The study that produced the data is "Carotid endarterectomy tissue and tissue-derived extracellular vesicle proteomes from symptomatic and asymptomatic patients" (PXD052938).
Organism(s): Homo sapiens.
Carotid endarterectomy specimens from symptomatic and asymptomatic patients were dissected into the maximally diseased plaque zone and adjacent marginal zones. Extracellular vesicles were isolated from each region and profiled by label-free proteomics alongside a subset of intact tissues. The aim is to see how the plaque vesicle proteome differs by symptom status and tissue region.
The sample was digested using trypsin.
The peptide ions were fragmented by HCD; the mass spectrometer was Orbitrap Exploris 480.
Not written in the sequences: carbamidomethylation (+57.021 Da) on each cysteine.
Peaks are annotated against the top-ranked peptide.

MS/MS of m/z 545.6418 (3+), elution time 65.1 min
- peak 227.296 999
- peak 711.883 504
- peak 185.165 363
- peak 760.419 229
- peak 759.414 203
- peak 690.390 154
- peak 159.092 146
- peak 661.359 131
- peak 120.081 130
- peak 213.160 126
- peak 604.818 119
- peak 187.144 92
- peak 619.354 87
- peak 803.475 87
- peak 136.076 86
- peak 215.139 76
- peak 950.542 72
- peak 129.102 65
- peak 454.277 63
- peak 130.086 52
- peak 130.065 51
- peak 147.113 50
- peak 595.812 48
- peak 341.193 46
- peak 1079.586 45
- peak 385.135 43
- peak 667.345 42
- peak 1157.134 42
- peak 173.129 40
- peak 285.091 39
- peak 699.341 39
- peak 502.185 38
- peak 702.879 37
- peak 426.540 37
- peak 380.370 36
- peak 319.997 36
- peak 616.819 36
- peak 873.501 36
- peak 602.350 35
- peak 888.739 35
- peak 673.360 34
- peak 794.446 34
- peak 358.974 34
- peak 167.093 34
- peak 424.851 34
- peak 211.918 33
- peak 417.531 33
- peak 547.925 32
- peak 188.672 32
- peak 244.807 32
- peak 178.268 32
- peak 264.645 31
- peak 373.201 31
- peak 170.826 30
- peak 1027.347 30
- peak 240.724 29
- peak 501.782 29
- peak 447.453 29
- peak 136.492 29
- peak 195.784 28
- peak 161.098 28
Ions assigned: 147.113 -> y1; 619.354 -> y5; 690.390 -> y6; 803.475 -> y7; 950.542 -> y8; 1079.586 -> y9; 604.818 -> y10^2+; 661.359 -> y11^2+; 711.883 -> y12^2+; 213.160 -> b2; 129.102 -> y1-H2O; 130.086 -> y1-NH3; 673.360 -> y6-NH3; 595.812 -> y10-H2O^2+; 702.879 -> y12-H2O^2+; 185.165 -> a2; 120.081 -> imm. F
Candidate: LVTLEEFLASTQRK
Probability correct: 0.99
Molecular formula: C73H123N19O23 | Calculated mass: 1633.9039 Da | Error: -0.2 ppm | Matched intensity: 40% | Backbone bonds with an ion: 9 of 13 | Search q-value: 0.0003 | Protein match: Nucleobindin-1 (NUCB1, Q02818) | Precursor neutral mass: 1633.904 Da | Order taken from the database: L1-V2, S10-R13